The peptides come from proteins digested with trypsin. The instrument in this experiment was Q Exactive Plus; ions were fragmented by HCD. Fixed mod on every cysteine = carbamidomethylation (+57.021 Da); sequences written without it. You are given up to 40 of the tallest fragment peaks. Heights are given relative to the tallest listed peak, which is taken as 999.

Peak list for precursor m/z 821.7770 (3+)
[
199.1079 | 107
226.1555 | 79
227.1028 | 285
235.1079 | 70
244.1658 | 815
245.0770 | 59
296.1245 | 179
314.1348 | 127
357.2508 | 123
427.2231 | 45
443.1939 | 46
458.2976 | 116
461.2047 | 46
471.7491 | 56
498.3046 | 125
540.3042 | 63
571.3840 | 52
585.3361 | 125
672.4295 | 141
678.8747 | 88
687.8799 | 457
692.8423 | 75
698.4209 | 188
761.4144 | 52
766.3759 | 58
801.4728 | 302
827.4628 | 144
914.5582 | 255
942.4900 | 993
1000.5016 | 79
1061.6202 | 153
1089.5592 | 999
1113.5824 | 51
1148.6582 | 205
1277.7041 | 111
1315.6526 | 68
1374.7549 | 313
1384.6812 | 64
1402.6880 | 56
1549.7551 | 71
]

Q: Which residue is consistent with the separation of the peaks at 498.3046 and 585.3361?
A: Measured gap 87.0315 versus residue mass 87.0320: a match to serine (S).

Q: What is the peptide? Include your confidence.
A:
  REVLSLEDFPESFIETITIPK (prob. 0.99)

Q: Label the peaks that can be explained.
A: 1089.5592 [b9], 942.4900 [b8], 244.1658 [y2], 687.8799 [y12 2+], 1374.7549 [y12], 801.4728 [y7], 227.1028 [int PE], 914.5582 [y8], 1148.6582 [y10], 698.4209 [b6], 296.1245 [int PES-H2O], 1061.6202 [y9], 827.4628 [b7], 672.4295 [y6], 314.1348 [int PES], 585.3361 [b5], 498.3046 [b4], 357.2508 [y3], 458.2976 [y4], 1277.7041 [y11], 199.1079 [int PE-CO], 678.8747 [y12-H2O 2+], 226.1555 [y2-H2O], 692.8423 [b12-H2O 2+], 1549.7551 [b13], 235.1079 [int SF], 1315.6526 [b11], 1384.6812 [b12-H2O], 245.0770 [int ED], 766.3759 [b13-H2O 2+], 1402.6880 [b12], 471.7491 [b8 2+], 571.3840 [y5], 761.4144 [y13 2+], 461.2047 [int FPES]

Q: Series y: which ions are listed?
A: y2, y3, y4, y5, y6, y7, y8, y9, y10, y11, y12 and y13.

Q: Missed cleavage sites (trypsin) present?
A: Yes, 1: after R1.

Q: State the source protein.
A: Uncharacterized protein (WBGene00111438, A0A454XUG5, Pristionchus pacificus), residues 1684 to 1704.

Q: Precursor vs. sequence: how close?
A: The expected m/z is 821.7721, making the error +6.0 ppm.